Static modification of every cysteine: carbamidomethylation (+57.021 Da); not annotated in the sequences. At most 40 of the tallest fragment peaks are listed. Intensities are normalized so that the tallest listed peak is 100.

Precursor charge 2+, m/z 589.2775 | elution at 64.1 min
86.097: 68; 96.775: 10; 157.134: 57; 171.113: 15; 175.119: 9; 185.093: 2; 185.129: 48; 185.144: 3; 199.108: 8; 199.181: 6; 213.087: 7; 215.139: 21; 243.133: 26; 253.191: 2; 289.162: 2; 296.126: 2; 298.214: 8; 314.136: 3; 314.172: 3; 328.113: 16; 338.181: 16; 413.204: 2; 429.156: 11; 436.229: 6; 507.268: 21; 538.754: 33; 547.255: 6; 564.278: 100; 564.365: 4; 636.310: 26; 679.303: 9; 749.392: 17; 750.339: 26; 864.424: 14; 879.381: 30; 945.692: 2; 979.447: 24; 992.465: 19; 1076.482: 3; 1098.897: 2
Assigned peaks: 86.097 is immonium L/I, 171.113 is a2, 175.119 is y1, 199.108 is b2, 289.162 is y2, 296.126 is b3-H2O, 314.136 is b3, 314.172 is int LEA, 328.113 is int PDD, 429.156 is b4, 436.229 is y3, 507.268 is y4, 538.754 is y9++, 636.310 is y5, 749.392 is y6, 864.424 is y7, 979.447 is y8
Likeliest peptide: TPDDLEAFNR
ID confidence: 99%
Could also be: none in contention
Modified residues: none
Formula: C50H76N14O19
Precursor mass error: -0.6 ppm
Bonds covered: 9 of 9
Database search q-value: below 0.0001
From protein: Putative cysteine protease YraA (yraA, O06006)
Precursor neutral mass: 1176.540 Da
Order taken from the database: none
Likely interfering peptide: ALLEADPEYR, 2+, precursor 588.80. Ions: 185.129 is b2, 298.214 is b3, 338.181 is y2, 564.278 is y4, 679.303 is y5, 750.339 is y6, 879.381 is y7, 992.465 is y8

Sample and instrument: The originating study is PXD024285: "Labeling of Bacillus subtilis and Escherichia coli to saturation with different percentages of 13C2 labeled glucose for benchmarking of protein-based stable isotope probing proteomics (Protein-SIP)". Species listed for the study: Escherichia coli and Bacillus subtilis subsp. subtilis 6051-HGW. Sample details: strain: ATCC 6051; material: cells; medium: Bacillus minimal medium with glucose; treatment: glucose-2-13C labeling; dose: 0% 13C2 glucose (natural abundance). The sample was digested using trypsin. Spectra were acquired by HCD fragmentation; the instrument was Q Exactive Plus.